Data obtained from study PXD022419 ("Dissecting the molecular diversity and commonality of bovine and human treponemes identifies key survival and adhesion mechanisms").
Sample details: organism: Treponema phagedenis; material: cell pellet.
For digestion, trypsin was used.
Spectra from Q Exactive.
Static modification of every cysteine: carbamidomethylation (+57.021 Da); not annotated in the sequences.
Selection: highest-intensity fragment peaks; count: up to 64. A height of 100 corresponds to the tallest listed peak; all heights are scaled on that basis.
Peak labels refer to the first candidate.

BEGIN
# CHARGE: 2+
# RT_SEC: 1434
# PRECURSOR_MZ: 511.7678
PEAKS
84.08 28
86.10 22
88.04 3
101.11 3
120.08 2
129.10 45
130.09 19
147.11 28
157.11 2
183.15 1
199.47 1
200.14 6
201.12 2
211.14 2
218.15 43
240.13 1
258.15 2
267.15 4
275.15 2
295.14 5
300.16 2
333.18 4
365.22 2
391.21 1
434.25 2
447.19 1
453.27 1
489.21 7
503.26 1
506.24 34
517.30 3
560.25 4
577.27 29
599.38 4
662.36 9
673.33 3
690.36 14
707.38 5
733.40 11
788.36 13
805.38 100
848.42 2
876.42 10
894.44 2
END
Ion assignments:
  147.11 y1 +K
  218.15 y2 +A
  333.18 y3 +D
  517.30 y5 +AL
  391.21 b3 +RYA
  506.24 b4 +D
  577.27 b5 +A
  690.36 b6 +L
  805.38 b7 +D
  876.42 b8 +A
  129.10 y1-18
  130.09 y1-17
  200.14 y2-18
  201.12 y2-17
  489.21 b4-17
  560.25 b5-17
  673.33 b6-17
  788.36 b7-17
  662.36 a6
  848.42 a8
  503.26 p-17^2+
  300.16 internal DAL
  84.08 imm(K-17)
  86.10 imm(L/I)
  88.04 imm(D)
  101.11 imm(K)
Matches: {"RYADALDAK": "confident, 99%"}
Elemental formula: C44H71N13O15
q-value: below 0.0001
Measured neutral mass: 1021.521 Da
Residues whose order the peaks leave open: R1-A3